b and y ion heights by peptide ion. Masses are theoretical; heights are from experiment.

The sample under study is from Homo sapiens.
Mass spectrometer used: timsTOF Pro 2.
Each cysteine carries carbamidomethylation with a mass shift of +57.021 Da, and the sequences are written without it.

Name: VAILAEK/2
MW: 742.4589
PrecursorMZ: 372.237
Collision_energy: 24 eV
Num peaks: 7
276.155 18 y2
284.197 17 b3
347.193 30 y3
460.277 44 y4
468.318 8 b5
573.361 47 y5
644.398 100 y6

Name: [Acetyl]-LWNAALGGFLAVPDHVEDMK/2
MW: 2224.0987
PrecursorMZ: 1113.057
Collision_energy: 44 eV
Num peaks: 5
393.180 100 y3
522.223 74 y4
621.291 98 y5
711.382 11 b6
1255.683 10 b12

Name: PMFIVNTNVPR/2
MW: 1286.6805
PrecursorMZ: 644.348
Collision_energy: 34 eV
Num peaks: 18
229.101 20 b2
272.172 12 y2
371.240 3 y3
376.169 48 b3
485.283 6 y4
489.253 20 b4
586.331 14 y5
588.321 9 b5
700.374 56 y6
702.364 4 b6
799.442 100 y7
803.412 2 b7
912.526 56 y8
917.455 3 b8
1016.523 6 b9
1059.595 74 y9
1113.576 1 b10
1190.635 16 y10

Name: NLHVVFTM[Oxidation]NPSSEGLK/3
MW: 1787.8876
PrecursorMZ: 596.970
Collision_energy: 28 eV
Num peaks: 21
359.193 39 y7++
365.193 19 b3
446.261 19 y4
464.262 10 b4
479.744 17 b8++
489.732 13 y9++
533.293 28 y5
536.766 21 b9++
540.255 28 y10++
563.330 30 b5
585.292 50 b10++
620.325 17 y6
628.808 21 b11++
710.398 38 b6
717.378 100 y7
811.446 30 b7
821.898 27 b15++
831.421 31 y8
958.482 15 b8
978.456 13 y9
1072.524 16 b9

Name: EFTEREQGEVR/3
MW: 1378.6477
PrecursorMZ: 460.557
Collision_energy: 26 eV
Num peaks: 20
274.187 14 y2
277.118 2 b2
294.659 5 y5++
332.158 1 b5++
378.166 3 b3
403.230 7 y3
437.230 20 y7++
460.251 29 y4
460.709 3 b7++
501.752 39 y8++
552.276 100 y9++
588.310 17 y5
603.275 3 b10++
625.810 22 y10++
663.310 3 b5
717.353 15 y6
792.352 3 b6
977.432 1 b8
1002.496 2 y8
1106.475 1 b9

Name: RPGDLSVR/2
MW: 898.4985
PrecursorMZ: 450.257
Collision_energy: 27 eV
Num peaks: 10
274.187 39 y2
311.183 45 b3
426.210 100 b4
474.303 56 y4
539.294 40 b5
589.330 16 y5
626.326 68 b6
646.352 78 y6
725.394 33 b7
743.405 70 y7

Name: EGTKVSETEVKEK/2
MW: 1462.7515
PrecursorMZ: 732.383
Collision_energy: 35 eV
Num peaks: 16
276.155 78 y2
288.119 74 b3
404.250 59 y3
416.214 42 b4
503.319 53 y4
515.282 100 b5
602.314 71 b6
632.361 19 y5
733.409 70 y6
862.452 41 y7
949.484 70 y8
961.447 30 b9
1048.552 99 y9
1060.516 50 b10
1188.611 69 b11
1317.653 10 b12

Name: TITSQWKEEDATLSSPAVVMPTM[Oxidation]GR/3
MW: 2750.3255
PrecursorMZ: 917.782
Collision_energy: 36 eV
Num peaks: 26
453.730 71 y8++
537.775 82 y10++
577.276 35 y5
581.291 58 y11++
609.786 53 b10++
645.304 84 b11++
681.349 92 y13++
695.828 100 b12++
708.317 45 y6
752.370 80 b13++
795.886 91 b14++
807.385 48 y7
839.402 57 b15++
845.452 22 b7
887.928 48 b16++
906.454 41 y8
923.447 44 b17++
972.981 64 b18++
1022.515 14 b19++
1074.543 44 y10
1088.036 43 b20++
1103.537 51 b9
1161.575 24 y11
1289.601 25 b11
1503.733 63 b13
1677.797 46 b15

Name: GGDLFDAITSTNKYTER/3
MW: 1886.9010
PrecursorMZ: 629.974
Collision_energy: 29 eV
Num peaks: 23
230.077 25 b3
343.161 19 b4
405.209 8 y3
490.230 12 b5
499.749 34 y8++
550.273 56 y9++
568.273 15 y4
605.257 14 b6
606.815 25 y10++
642.333 55 y11++
676.294 12 b7
696.367 14 y5
699.847 60 y12++
742.357 16 b14++
773.381 100 y13++
789.378 15 b8
810.410 23 y6
829.923 42 y14++
887.436 16 y15++
911.458 8 y7
998.490 13 y8
1099.538 17 y9
1212.622 6 y10

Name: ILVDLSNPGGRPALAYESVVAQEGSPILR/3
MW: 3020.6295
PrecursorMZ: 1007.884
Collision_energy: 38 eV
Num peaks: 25
498.340 51 y4
554.355 42 b5
584.838 40 y11++
585.372 27 y5
642.393 100 y6
702.404 79 b14++
755.430 26 b7
771.436 32 y7
852.483 39 b8
883.975 51 b17++
899.495 28 y8
909.504 45 b9
927.491 21 b18++
966.525 21 b10
970.532 9 y9
1026.560 41 b20++
1062.078 9 b21++
1069.600 39 y10
1126.108 21 b22++
1134.111 54 y22++
1190.629 29 b23++
1191.132 40 y23++
1234.648 62 y24++
1255.700 48 y12
1398.238 20 y27++

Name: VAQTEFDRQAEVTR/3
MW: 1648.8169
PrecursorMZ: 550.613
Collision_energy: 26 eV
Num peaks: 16
299.171 17 b3
375.235 16 y3
400.219 12 b4
430.241 21 y7++
487.754 23 y8++
504.278 14 y4
529.262 20 b5
561.289 42 y9++
573.781 22 b10++
575.315 3 y5
625.810 45 y10++
676.330 57 b6
676.334 70 y11++
703.373 10 y6
740.363 100 y12++
775.882 93 y13++

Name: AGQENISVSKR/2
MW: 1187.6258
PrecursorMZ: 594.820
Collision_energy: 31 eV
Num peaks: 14
257.124 26 b3
386.167 11 b4
390.246 17 y3
489.314 32 y4
500.210 25 b5
576.346 100 y5
613.294 11 b6
689.430 58 y6
799.394 17 b8
803.473 70 y7
932.516 35 y8
1014.521 10 b10
1060.575 11 y9
1117.596 14 y10

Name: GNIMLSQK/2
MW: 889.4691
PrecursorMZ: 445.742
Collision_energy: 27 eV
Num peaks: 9
275.171 7 y2
285.156 8 b3
362.203 35 y3
416.196 4 b4
475.287 44 y4
529.280 12 b5
606.328 100 y5
616.312 8 b6
719.412 27 y6